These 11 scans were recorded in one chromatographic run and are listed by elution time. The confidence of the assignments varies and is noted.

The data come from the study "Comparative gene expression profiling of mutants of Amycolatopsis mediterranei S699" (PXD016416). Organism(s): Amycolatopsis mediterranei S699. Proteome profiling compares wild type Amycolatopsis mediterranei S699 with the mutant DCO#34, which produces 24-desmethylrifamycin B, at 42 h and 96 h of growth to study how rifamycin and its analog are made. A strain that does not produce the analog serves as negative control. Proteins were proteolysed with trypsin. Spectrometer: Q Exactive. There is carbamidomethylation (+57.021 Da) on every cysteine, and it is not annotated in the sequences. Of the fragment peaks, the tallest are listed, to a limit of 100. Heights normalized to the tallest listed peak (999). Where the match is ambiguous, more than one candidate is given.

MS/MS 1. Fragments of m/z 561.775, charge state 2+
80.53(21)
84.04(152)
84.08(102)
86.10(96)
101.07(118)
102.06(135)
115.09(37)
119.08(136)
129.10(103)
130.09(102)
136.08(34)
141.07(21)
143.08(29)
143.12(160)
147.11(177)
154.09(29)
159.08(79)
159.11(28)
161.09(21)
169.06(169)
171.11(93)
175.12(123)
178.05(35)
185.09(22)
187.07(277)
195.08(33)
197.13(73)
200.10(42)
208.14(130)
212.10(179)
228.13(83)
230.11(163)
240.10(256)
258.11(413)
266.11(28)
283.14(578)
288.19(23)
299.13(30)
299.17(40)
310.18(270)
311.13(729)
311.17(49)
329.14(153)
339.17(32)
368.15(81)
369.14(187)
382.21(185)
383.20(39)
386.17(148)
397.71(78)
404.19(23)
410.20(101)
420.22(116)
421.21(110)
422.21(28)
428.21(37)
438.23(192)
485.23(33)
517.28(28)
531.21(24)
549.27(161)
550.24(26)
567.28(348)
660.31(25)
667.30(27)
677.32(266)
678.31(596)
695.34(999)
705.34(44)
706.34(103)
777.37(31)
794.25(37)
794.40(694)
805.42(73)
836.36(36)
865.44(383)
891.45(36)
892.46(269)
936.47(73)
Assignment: EGAAVQEQYK
Confidence: 0.99
Fragment annotation:
84.04  imm E-H2O
84.08  imm K-NH3
101.07  imm Q
102.06  a1+
115.09  internal AA-CO
129.10  y1-H2O+
130.09  y1-NH3+
136.08  imm Y
143.08  internal AA
143.12  internal AV-CO
147.11  y1+
159.08  a2+
169.06  b2-H2O+
171.11  internal AV
187.07  b2+
200.10  internal GAA
228.13  internal VQ
230.11  a3+
240.10  b3-H2O+
258.11  b3+
299.17  internal AVQ
310.18  y2+
311.13  b4-H2O+
329.14  b4+
339.17  y5-H2O++
368.15  internal QEQ-H2O
386.17  internal QEQ
397.71  y6++
410.20  b5-H2O+
420.22  y3-H2O+
421.21  y3-NH3+
428.21  b5+
438.23  y3+
485.23  internal VQEQ
549.27  y4-H2O+
550.24  y4-NH3+
567.28  y4+
667.30  b7-H2O+
677.32  y5-H2O+
678.31  y5-NH3+
695.34  y5+
777.37  y6-NH3+
794.40  y6+
865.44  y7+

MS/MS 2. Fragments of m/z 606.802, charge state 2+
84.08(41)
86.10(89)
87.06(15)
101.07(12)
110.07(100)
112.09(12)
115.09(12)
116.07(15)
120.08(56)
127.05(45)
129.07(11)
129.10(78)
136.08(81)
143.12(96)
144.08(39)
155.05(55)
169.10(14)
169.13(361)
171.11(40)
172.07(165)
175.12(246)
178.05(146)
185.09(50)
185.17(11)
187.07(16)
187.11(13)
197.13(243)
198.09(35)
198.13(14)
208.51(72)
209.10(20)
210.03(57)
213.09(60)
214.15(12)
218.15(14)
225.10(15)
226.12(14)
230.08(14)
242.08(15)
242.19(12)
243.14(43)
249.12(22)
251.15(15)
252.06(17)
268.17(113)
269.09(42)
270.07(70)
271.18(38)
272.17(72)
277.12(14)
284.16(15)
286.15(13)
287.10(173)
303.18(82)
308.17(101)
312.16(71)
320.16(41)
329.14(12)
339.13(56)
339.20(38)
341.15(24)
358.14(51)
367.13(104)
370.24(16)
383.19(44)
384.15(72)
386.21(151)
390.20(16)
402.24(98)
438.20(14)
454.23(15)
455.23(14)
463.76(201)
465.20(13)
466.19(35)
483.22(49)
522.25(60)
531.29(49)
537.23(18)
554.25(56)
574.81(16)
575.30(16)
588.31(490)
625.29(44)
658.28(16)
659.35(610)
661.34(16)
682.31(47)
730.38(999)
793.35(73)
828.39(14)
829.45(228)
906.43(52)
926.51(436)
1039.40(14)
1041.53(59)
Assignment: GNDPVAAGEVGAR
Confidence: 0.99
Fragment annotation:
87.06  imm N
101.07  internal AG-CO
112.09  imm R-NH3
129.07  internal AG
144.08  a2+
155.05  b2-NH3+
169.13  internal PV-CO
172.07  b2+
175.12  y1+
185.09  internal DP-CO
187.07  internal GE
197.13  internal PV
198.13  internal PV isotope
213.09  internal DP
230.08  internal ND
268.17  internal PVA
269.09  b3-H2O+
270.07  b3-NH3+
286.15  y3-NH3+
287.10  b3+
303.18  y3+
312.16  internal DPV
329.14  internal AAGE
339.20  internal PVAA
367.13  b4-NH3+
383.19  internal DPVA
384.15  b4+
402.24  y4+
455.23  a5+
463.76  y10++
465.20  b5-H2O+
466.19  b5-NH3+
483.22  b5+
531.29  y5+
537.23  b6-NH3+
554.25  b6+
588.31  y6+
625.29  b7+
659.35  y7+
682.31  b8+
730.38  y8+
793.35  b9-H2O+
829.45  y9+
926.51  y10+
1041.53  y11+
Likely also present: VAHIEYDPNR, charge 2, m/z 607.30; its peaks: b2+ 171.11, b3+ 308.17, y3+ 386.21, b7+ 828.39, y7+ 906.43

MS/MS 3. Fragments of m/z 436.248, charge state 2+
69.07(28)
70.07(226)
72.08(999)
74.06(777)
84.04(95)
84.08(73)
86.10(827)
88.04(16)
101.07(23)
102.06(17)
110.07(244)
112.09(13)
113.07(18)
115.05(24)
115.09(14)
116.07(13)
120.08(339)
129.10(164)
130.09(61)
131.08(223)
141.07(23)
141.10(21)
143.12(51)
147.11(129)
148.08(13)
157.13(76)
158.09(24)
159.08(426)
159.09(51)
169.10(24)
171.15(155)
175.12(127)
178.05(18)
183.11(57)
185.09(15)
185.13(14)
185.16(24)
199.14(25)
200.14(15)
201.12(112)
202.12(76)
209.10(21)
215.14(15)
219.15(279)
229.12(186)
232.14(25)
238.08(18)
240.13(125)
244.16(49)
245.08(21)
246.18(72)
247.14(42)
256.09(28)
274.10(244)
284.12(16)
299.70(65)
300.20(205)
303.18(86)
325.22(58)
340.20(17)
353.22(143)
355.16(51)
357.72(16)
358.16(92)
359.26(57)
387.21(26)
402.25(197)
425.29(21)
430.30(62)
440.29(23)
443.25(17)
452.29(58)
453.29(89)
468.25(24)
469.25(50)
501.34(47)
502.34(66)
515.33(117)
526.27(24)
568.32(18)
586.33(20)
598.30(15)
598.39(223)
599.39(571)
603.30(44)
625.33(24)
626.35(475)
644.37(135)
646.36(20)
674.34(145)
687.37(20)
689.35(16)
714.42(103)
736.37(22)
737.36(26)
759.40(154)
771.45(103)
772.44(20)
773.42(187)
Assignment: TGDPAALVK
Confidence: 0.99
Fragment annotation:
70.07  imm P
72.08  imm V
74.06  a1+
84.08  imm K-NH3
86.10  imm L/I
88.04  imm D
129.10  y1-H2O+
130.09  y1-NH3+
131.08  a2+
141.07  b2-H2O+
141.10  internal PA-CO
147.11  y1+
157.13  internal AL-CO
159.08  b2+
169.10  internal PA
185.13  internal AL
240.13  internal PAA
246.18  y2+
256.09  b3-H2O+
274.10  b3+
284.12  internal DPA
299.70  y6++
353.22  internal PAAL
355.16  internal DPAA
359.26  y3+
430.30  y4+
452.29  internal PAALV
501.34  y5+
598.39  y6+
Likely also present: IDEIVAGR, charge 2, m/z 436.74; its peaks: y1+ 175.12, b2+ 229.12, y2+ 232.14, y3+ 303.18, b3+ 358.16, y4+ 402.25, y5+ 515.33, y6+ 644.37, y7+ 759.40

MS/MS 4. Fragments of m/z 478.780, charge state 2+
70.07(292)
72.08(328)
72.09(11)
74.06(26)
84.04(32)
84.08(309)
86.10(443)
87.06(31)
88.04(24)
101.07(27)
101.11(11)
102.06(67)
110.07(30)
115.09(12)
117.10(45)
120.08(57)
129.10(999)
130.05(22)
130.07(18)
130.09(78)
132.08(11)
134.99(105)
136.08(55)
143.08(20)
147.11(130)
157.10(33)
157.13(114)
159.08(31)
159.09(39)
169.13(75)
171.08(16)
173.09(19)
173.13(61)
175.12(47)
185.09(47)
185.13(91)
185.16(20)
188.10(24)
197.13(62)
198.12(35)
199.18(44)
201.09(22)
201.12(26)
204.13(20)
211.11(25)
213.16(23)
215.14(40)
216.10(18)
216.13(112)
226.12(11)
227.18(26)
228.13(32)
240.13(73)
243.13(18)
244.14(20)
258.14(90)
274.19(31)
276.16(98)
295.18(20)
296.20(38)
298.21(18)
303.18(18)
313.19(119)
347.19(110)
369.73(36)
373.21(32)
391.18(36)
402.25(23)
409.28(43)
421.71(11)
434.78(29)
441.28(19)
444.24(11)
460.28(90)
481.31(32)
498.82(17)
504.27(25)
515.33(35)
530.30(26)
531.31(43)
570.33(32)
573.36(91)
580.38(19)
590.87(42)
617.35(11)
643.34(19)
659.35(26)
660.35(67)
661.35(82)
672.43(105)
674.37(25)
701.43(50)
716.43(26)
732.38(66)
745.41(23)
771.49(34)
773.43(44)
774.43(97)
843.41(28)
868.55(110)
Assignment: ALIEQVGAR
Confidence: 0.99
Fragment annotation:
72.08  imm V
84.04  imm E-H2O
86.10  imm L/I
101.07  imm Q
102.06  imm E
157.13  a2+
175.12  y1+
185.13  b2+
298.21  b3+
303.18  y3+
402.25  y4+
530.30  y5+
659.35  y6+

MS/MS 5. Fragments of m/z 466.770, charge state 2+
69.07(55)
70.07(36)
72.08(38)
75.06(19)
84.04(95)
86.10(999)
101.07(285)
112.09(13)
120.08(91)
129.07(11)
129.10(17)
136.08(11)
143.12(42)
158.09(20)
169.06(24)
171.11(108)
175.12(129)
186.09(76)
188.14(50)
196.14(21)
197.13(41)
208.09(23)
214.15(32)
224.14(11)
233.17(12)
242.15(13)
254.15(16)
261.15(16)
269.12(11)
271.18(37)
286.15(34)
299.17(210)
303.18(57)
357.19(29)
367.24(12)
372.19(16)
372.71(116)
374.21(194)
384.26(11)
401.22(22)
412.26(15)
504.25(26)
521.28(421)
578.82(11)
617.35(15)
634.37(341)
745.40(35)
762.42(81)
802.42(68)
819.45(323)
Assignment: IGQLFAQR
Confidence: 0.99
Fragment annotation:
84.04  imm Q-NH3
86.10  imm L/I
101.07  imm Q
112.09  imm R-NH3
120.08  imm F
143.12  a2+
158.09  y1-NH3+
171.11  b2+
175.12  y1+
186.09  internal GQ
214.15  internal QL-CO
242.15  internal QL
261.15  y4++
271.18  a3+
286.15  y2-NH3+
299.17  b3+
303.18  y2+
357.19  y3-NH3+
374.21  y3+
384.26  a4+
412.26  b4+
504.25  y4-NH3+
521.28  y4+
617.35  y5-NH3+
634.37  y5+
745.40  y6-NH3+
762.42  y6+
802.42  y7-NH3+
819.45  y7+

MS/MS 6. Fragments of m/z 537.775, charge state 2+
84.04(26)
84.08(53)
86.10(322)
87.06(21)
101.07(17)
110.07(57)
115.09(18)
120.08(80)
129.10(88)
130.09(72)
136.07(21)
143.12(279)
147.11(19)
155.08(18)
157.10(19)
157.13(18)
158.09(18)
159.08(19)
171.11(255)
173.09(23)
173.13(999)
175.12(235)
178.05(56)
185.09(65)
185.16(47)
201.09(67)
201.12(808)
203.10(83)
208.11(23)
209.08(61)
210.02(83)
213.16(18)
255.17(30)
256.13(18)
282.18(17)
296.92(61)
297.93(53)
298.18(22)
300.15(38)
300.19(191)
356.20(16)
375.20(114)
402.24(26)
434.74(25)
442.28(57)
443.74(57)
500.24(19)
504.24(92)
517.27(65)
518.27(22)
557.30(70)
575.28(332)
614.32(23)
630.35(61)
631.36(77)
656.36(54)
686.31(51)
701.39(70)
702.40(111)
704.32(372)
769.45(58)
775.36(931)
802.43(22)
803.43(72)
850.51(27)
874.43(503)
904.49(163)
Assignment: SLVAEAEAER
Confidence: 0.99
Fragment annotation:
84.04  imm E-H2O
86.10  imm L/I
158.09  y1-NH3+
173.09  internal AE-CO
173.13  a2+
175.12  y1+
185.16  internal LV-CO
201.09  internal AE
201.12  b2+
213.16  internal LV
282.18  b3-H2O+
300.15  internal VAE
300.19  b3+
375.20  y3+
504.24  y4+
575.28  y5+
686.31  y6-H2O+
704.32  y6+
775.36  y7+
874.43  y8+
Likely also present: AVTTALDQVR, charge 2, m/z 537.30; its peaks: b2+ 171.11, y3+ 402.24, y4+ 517.27, y6+ 701.39, y7+ 802.43

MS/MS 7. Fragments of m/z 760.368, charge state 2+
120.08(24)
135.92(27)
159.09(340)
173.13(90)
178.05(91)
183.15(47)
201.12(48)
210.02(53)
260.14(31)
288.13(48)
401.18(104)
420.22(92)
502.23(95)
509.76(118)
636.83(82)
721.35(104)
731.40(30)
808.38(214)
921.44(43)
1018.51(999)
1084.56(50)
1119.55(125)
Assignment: VDWTPLSSVDTSGR
Confidence: 0.90
Fragment annotation:
159.09  imm W
173.13  internal LS-CO
201.12  internal LS
260.14  internal WT-CO
288.13  internal WT
401.18  b3+
420.22  y4+
502.23  b4+
509.76  y10++
721.35  y7+
808.38  y8+
1018.51  y10+
1119.55  y11+

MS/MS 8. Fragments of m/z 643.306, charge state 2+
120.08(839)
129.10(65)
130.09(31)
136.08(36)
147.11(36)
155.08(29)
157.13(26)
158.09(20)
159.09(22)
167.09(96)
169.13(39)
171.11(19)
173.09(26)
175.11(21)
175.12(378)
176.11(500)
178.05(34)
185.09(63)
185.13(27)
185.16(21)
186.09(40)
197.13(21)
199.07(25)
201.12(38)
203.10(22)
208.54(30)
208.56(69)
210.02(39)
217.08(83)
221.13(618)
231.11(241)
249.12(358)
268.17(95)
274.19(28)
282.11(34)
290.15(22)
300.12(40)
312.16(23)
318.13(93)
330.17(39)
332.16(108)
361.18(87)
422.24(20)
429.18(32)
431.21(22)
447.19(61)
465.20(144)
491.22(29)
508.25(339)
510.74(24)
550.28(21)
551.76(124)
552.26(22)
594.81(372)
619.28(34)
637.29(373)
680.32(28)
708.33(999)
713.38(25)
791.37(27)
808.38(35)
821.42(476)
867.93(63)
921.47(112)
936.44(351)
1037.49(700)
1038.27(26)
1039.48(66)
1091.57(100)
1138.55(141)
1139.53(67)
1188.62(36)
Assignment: FTTDIAEFADR
Confidence: 0.99
Fragment annotation:
120.08  imm F
157.13  internal IA-CO
158.09  y1-NH3+
175.12  y1+
185.09  internal TT-H2O
185.13  internal IA
199.07  internal TD-H2O
203.10  internal TT
217.08  internal TD
221.13  a2+
231.11  b2-H2O+
249.12  b2+
290.15  y2+
300.12  internal TTD-H2O
312.16  internal TDI-H2O
318.13  internal TTD
330.17  internal TDI
332.16  b3-H2O+
361.18  y3+
447.19  b4-H2O+
465.20  b4+
491.22  y4-NH3+
508.25  y4+
619.28  y5-H2O+
637.29  y5+
708.33  y6+
821.42  y7+
936.44  y8+
1037.49  y9+
1138.55  y10+

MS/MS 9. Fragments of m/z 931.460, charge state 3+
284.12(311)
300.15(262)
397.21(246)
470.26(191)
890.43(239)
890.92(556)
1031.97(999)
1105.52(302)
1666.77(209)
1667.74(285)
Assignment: AVIDALFPADLPEPEHWEQQYPAR
Confidence: 0.60
Fragment annotation:
284.12  internal PAD
300.15  internal IDA
470.26  b5+
890.43  y14++
1031.97  y17++
1105.52  y18++
1666.77  y13+

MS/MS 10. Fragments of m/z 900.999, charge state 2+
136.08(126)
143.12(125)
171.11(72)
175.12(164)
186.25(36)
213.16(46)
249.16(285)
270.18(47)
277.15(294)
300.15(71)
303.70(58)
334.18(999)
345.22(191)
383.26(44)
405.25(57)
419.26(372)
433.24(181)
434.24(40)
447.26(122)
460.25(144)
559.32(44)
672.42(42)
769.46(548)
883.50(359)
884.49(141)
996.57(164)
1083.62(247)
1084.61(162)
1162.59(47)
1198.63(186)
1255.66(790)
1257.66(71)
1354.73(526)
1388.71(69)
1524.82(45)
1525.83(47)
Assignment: IYGIVGDSLNPIVDAVR
Confidence: 0.99
Fragment annotation:
136.08  imm Y
143.12  internal GI-CO
171.11  internal GI
175.12  y1+
213.16  internal IV
249.16  a2+
270.18  internal GIV
277.15  b2+
334.18  b3+
345.22  y3+
419.26  a4+
433.24  y8-H2O++
447.26  b4+
460.25  y4+
559.32  y5+
769.46  y7+
883.50  y8+
996.57  y9+
1083.62  y10+
1198.63  y11+
1255.66  y12+
1354.73  y13+
1524.82  y15+

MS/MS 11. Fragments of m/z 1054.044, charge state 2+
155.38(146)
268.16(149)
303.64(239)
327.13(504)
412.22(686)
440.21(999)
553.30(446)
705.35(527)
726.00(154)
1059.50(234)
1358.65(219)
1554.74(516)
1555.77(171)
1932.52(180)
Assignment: (pyro)-QGTGLLPVAVEGPEAPGFADAK
Confidence: 0.90
Fragment annotation:
268.16  internal PVA
327.13  b4+
412.22  a5+
440.21  b5+
553.30  b6+
705.35  y7+
1059.50  y11+
1358.65  y14+
1554.74  y16+